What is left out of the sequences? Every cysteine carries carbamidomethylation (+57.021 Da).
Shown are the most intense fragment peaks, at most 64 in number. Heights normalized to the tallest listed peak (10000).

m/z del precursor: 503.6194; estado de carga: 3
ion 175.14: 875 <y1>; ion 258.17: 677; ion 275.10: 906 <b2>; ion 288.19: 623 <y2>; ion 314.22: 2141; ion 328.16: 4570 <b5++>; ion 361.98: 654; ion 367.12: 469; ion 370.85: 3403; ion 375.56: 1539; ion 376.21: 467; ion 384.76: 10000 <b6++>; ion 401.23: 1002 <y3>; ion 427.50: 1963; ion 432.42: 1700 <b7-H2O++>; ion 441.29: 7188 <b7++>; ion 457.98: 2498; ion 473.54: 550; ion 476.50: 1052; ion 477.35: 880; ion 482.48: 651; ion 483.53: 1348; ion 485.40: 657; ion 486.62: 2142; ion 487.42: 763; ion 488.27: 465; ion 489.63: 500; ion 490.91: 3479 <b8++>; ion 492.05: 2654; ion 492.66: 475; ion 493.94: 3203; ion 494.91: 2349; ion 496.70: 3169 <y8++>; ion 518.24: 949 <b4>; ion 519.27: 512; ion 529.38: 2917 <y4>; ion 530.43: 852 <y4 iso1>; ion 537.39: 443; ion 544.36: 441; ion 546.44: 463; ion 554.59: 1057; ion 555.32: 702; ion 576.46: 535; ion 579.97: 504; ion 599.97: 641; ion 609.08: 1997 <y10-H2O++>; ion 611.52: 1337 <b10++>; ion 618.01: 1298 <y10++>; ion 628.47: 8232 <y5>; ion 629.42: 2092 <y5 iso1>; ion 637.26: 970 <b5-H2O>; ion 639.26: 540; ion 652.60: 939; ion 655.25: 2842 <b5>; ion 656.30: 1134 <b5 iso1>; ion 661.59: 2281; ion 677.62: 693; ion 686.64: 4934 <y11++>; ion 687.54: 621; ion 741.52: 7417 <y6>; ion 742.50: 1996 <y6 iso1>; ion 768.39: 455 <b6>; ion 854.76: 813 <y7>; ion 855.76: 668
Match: HHQDHLLVQLIR
Probability correct: 99%
Modifications: none
Calculated mass: 1507.8372 Da
Precursor error: -0.5 ppm
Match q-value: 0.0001
Organism: Trypanosoma brucei
Neutral mass: 1507.836 Da
Stretches of unproven order: Q3-D4

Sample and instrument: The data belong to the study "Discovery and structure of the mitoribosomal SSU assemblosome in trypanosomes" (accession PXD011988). The sample derives from Trypanosoma brucei brucei TREU927. Conditions of this sample: strain: TREU927; material: affinity-purified mitoribosomal small subunit assembly intermediate. Protease for the digest: trypsin. The mass spectrometer used for acquisition was LTQ Orbitrap Elite. Low-resolution MS/MS; allow 0.5 m/z on fragment masses.